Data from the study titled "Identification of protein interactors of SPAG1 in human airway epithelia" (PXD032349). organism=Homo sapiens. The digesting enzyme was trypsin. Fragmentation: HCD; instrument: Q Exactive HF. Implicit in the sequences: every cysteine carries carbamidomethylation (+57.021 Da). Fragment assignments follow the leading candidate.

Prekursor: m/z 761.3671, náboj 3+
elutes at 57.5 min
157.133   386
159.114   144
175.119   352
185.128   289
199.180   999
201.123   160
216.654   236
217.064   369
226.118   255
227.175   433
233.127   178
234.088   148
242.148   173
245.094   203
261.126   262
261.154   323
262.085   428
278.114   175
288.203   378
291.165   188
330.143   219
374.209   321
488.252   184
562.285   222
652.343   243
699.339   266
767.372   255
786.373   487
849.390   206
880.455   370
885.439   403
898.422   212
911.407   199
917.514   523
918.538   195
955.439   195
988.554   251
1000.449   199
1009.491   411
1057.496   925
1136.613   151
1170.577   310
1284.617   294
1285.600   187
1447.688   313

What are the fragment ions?
mz,ion
199.18,a2
1057.50,y10
786.37,y7
227.18,b2
262.09,internal M(ox)N
885.44,y8
261.15,y2
374.21,b3
1447.69,y13
1170.58,y11
1284.62,y12
699.34,y6
261.13,internal IM(ox)
562.29,y5
849.39,y15²⁺
488.25,b4
278.11,internal YN
234.09,internal M(ox)N-CO

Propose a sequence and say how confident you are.
LIM(ox)NPSYYNLGDVSHDSVNK (confidence 99%)

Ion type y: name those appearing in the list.
y2, y5, y6, y7, y8, y10, y11, y12, y13 and y15.